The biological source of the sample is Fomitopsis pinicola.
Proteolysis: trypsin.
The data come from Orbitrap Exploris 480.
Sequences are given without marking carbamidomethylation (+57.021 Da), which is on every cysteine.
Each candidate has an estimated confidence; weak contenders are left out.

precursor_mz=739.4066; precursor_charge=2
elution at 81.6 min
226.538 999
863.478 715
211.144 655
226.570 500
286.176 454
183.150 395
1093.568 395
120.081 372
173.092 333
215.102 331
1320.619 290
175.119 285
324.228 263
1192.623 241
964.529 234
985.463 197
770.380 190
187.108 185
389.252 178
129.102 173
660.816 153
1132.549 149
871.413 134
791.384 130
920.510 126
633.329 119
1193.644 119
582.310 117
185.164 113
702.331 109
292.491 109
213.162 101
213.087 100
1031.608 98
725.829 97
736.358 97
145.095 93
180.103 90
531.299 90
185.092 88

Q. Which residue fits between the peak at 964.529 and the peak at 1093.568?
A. The separation is 129.039, consistent with glutamate (E) at residue mass 129.043.

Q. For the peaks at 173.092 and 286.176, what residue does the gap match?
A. The gap is 113.084, which matches leucine or isoleucine (L/I), residue mass 113.084.

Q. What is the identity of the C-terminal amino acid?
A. That is arginine (R).

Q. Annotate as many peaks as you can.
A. 175.119 (y1 +R), 863.478 (y7), 964.529 (y8 +T), 1093.568 (y9 +E), 173.092 (b2 +TA), 286.176 (b3 +L), 145.095 (a2), 120.081 (immonium F)

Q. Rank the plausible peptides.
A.
1) TALVETPLAPYFR (99%)

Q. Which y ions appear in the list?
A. y1, y7, y8 and y9.